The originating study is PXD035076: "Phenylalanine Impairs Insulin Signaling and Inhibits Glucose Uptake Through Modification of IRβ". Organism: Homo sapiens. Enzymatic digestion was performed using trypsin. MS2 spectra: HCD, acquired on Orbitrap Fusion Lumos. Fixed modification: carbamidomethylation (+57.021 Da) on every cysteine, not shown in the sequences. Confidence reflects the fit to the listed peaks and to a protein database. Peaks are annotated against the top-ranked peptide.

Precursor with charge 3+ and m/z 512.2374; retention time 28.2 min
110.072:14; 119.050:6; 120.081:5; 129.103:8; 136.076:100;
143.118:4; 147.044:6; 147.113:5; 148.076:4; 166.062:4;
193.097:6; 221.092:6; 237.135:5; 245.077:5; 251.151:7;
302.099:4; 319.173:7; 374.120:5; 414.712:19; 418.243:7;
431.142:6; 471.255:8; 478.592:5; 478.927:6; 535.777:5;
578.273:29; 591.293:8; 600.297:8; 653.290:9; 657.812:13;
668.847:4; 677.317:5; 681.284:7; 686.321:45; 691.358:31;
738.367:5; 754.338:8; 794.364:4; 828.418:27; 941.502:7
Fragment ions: -
Ranked matches: not identified
Observed mass: 1533.690 Da